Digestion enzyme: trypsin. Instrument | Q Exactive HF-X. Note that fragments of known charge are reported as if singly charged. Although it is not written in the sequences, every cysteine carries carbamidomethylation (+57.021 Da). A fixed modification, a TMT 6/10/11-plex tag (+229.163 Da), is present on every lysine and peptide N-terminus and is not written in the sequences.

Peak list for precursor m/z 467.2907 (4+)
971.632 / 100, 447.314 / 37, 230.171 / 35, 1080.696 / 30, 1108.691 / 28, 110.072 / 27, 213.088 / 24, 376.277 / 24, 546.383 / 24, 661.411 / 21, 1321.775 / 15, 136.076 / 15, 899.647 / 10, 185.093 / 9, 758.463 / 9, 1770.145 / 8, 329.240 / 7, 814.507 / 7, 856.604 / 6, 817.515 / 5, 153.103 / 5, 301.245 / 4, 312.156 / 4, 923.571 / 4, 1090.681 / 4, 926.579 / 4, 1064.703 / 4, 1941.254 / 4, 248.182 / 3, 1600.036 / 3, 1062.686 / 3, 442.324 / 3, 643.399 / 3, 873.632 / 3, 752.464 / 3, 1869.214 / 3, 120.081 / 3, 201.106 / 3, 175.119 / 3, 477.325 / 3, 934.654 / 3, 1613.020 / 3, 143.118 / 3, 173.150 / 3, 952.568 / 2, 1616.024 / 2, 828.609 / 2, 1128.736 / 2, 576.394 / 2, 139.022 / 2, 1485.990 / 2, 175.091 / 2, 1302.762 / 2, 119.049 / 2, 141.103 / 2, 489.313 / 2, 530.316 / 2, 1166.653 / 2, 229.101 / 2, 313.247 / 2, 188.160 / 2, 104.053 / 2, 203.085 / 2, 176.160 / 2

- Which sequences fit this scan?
  VLGKDHPDVAK
Assignment confidence: near certain, 99%

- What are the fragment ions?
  {"imm(H)": 110.07, "internal PD-CO": 185.09, "internal PD": 213.09, "intact tag": 230.17, "a1": 301.25, "internal PDV": 312.16, "b1": 329.24, "y1": 376.28, "b2": 442.32, "y2": 447.31, "internal GKD": 530.32, "y3": 546.38, "y4-H2O": 643.40, "y4": 661.41, "y5": 758.46, "a4": 828.61, "b4": 856.60, "b5": 971.63, "a6": 1080.70, "b6-H2O": 1090.68, "b6": 1108.69, "b8-H2O": 1302.76}

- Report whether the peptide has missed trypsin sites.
  1, on the C-terminal side of K4.

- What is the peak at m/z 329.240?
  m/z: 329.240 | Ion: b1 | Description: the first residue (V), charge 1+

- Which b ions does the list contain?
  b1, b2, b4, b5 and b6.

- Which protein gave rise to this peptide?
  Kinesin light chain 1 (KLC1, Q07866), residues 330 to 340.